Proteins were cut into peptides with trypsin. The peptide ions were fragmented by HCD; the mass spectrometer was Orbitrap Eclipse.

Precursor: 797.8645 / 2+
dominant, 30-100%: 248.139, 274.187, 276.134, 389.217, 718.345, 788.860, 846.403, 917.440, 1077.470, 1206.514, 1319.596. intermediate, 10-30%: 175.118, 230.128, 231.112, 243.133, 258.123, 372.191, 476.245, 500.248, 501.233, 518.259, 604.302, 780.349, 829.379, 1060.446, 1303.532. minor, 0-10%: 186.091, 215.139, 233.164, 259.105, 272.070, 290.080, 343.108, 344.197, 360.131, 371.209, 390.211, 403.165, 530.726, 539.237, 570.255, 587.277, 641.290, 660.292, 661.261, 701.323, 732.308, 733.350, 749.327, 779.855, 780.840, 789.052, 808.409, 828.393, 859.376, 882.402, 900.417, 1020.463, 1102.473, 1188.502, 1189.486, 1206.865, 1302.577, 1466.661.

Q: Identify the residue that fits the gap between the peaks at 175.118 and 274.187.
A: Gap 99.069: valine (V), residue mass 99.068.

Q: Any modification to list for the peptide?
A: Yes. Reportable: carbamidomethylation on C5.

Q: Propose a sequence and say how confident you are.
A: QFLEC(+57.02)AQNQSDVR, 0.99

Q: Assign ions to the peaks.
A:
- y1, 175.12
- LE-CO internal, 215.14
- LE internal, 243.13
- a2, 248.14
- b2-H2O, 258.12
- b2-NH3, 259.11
- EC(+57.02)-H2O internal, 272.07
- y2, 274.19
- b2, 276.13
- EC(+57.02) internal, 290.08
- C(+57.02)AQ internal, 360.13
- b3-H2O, 371.21
- b3-NH3, 372.19
- b3, 389.22
- LEC(+57.02) internal, 403.17
- y4, 476.25
- b4-H2O, 500.25
- b4-NH3, 501.23
- b4, 518.26
- y9-NH3 2+, 530.73
- y9 2+, 539.24
- y5-NH3, 587.28
- y5, 604.30
- b5-NH3, 661.26
- y6-NH3, 701.32
- y6, 718.35
- b6, 749.33
- prec-H2O 2+, 788.86
- y7-H2O, 828.39
- y7-NH3, 829.38
- y7, 846.40
- b7-H2O, 859.38
- y8-NH3, 900.42
- y8, 917.44
- y9-NH3, 1060.45
- y9, 1077.47
- b10-H2O, 1188.50
- b10-NH3, 1189.49
- b10, 1206.51
- y11-NH3, 1302.58
- b11-H2O, 1303.53
- y11, 1319.60
- y12, 1466.66

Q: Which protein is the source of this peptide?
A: Coiled-coil-helix-coiled-coil-helix domain-containing protein 2 (LOC100754041, G3I2L7), residues 121 to 133.

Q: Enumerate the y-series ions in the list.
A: y1, y2, y4, y5, y6, y7, y8, y9, y11 and y12.